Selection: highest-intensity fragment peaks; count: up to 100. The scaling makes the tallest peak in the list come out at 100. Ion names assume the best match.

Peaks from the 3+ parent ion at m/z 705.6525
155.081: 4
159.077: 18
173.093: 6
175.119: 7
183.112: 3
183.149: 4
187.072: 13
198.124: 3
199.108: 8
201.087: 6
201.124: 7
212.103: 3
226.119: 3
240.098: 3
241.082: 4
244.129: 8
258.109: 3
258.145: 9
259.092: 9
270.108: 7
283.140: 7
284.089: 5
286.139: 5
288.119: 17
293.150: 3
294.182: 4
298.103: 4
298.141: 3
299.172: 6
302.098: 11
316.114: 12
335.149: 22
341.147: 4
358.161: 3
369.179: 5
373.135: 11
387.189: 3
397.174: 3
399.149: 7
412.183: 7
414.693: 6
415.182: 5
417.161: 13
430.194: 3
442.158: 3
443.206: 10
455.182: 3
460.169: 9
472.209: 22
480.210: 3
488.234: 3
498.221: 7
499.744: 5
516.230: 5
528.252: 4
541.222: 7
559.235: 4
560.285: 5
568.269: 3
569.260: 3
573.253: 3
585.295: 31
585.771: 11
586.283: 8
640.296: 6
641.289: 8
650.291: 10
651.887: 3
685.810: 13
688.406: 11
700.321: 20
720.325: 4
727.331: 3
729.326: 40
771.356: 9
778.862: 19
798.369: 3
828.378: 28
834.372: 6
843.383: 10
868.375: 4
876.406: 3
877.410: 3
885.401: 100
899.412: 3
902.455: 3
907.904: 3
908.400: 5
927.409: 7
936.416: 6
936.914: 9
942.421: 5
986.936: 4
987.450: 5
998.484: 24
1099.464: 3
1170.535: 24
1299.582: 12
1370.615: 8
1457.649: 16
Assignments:
y1	175.119
y2	335.149
y3	472.209
y4	585.295
y4++	293.150
y5	700.321
y6	771.356
y7	828.378
y7++	414.693
y8	885.401
y8++	443.206
y9	998.484
y9++	499.744
y10	1170.535
y10++	585.771
y11	1299.582
y11++	650.291
y12	1370.615
y12++	685.810
y13	1457.649
y13++	729.326
y14++	778.862
y15++	843.383
y16++	907.904
y17++	936.416
y18++	986.936
b3	244.129
b5	430.194
b6	559.235
y3-NH3	455.182
y4-NH3	568.269
y8-NH3	868.375
y11-H2O++	641.289
y13-H2O++	720.325
y15-H2O++	834.372
b3-H2O	226.119
b4-H2O	283.140
b5-H2O	412.183
b6-H2O	541.222
b7-H2O	640.296
b8-H2O	727.331
b9-H2O	798.369
b10-H2O	927.409
b11-H2O	1099.464
internal AT-H2O	155.081
internal TG	159.077
internal AT	173.093
internal GE	187.072
internal AE	201.087
internal EE-H2O	241.082
internal VSA	258.145
internal EE	259.092
internal TGE-H2O	270.108
internal ED[Carbamidomethyl]-H2O	284.089
internal D[Carbamidomethyl]L	286.139
internal TGE	288.119
internal GEE-H2O	298.103
internal LGGA	299.172
internal ED[Carbamidomethyl]	302.098
internal GEE	316.114
internal EEV	358.161
internal AED[Carbamidomethyl]	373.135
internal EVSA	387.189
internal ED[Carbamidomethyl]L-H2O	397.174
internal ED[Carbamidomethyl]L	415.182
internal TGEE	417.161
internal SAED[Carbamidomethyl]	460.169
y16++ M+1	908.400
y17++ M+1	936.914
Ranked matches:
  AATGEEVSAED[Carbamidomethyl]LGGADLHC[Carbamidomethyl]R (prob. 90%)
Molecular formula: C84H135N27O35S | Error: +1.0 ppm | Backbone bonds with an ion: 18 of 19 | Species: Homo sapiens | Measured neutral mass: 2113.936 Da

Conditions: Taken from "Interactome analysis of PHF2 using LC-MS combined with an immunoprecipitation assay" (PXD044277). Organism: Homo sapiens. Conditions of this sample: strain: HepG2; material: cells; genotype: overexpression of Flag/SBP-tagged PHF2; extract: streptavidin affinity pull-down; treatment: bait: Flag/SBP-PHF2. Digestion protease: trypsin. Acquired on Q Exactive with HCD.